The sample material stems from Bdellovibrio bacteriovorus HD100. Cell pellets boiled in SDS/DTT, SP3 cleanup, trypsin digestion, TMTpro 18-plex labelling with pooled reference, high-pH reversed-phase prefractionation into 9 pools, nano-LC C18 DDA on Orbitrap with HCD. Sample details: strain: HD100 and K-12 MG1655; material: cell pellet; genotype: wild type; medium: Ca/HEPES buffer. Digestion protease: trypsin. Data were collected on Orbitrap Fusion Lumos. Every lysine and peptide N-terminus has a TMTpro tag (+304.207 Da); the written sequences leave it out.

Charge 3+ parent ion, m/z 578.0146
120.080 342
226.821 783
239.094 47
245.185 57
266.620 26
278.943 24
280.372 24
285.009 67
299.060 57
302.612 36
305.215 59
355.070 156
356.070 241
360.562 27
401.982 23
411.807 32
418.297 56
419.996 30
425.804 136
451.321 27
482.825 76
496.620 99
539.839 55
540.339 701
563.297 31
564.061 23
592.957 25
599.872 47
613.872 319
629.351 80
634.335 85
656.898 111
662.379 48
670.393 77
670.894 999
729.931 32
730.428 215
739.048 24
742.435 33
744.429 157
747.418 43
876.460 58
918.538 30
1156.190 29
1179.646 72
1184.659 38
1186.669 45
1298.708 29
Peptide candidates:
1. LKNDFNFIL - 0.99
Elemental formula: C70[13C]14H132N14[15N]4O20 | Precursor error: +0.2 ppm | Backbone bonds with an ion: 7 of 8
Annotated peaks: {"imm. F": 120.080, "y2": 245.185, "intact tag": 305.215, "b1": 418.297, "b2++": 425.804, "b3++": 482.825, "b4++": 540.339, "b5++": 613.872, "b6-NH3++": 662.379, "b6++": 670.894, "b7++": 744.429}